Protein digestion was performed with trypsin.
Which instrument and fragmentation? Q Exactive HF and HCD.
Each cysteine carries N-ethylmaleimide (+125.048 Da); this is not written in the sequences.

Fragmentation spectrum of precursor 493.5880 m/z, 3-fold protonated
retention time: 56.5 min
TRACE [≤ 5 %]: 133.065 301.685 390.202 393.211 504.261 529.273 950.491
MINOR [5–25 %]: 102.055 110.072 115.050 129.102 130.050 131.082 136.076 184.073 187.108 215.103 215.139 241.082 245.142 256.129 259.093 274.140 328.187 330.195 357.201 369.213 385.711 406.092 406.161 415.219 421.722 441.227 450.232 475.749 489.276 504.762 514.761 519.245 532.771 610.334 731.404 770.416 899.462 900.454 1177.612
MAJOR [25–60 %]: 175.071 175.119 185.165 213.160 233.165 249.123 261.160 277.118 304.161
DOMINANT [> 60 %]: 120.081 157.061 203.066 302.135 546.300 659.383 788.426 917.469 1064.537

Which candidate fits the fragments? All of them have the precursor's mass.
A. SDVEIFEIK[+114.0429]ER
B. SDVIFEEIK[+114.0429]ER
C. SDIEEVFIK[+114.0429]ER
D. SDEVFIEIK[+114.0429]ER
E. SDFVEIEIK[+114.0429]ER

SDVIFEEIK[+114.0429]ER, candidate B. A count of matched b and y ions gives 9 for A, 13 for B, 6 for C, 7 for D and 7 for E.

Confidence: 0.99
Fragment assignments: 102.055: imm. E; 120.081: imm. F; 175.071: a(2); 175.119: y(1); 185.165: int. VI-CO; 187.108: int. DV-CO; 203.066: b(2); 213.160: int. VI; 215.103: int. DV; 233.165: int. IF-CO; 241.082: int. EE-H2O; 249.123: int. FE-CO; 259.093: int. EE; 261.160: int. IF; 274.140: a(3); 277.118: int. FE; 302.135: b(3); 304.161: y(2); 328.187: int. DVI; 330.195: y(4)++; 385.711: y(5)-H2O++; 390.202: int. IFE; 393.211: y(8)+++; 406.161: int. FEE; 415.219: b(4); 450.232: y(6)-H2O++; 519.245: int. IFEE; 529.273: y(3)-NH3; 532.771: y(7)++; 546.300: y(3); 659.383: y(4); 770.416: y(5)-H2O; 788.426: y(5); 899.462: y(6)-H2O; 917.469: y(6); 1064.537: y(7); 1177.612: y(8)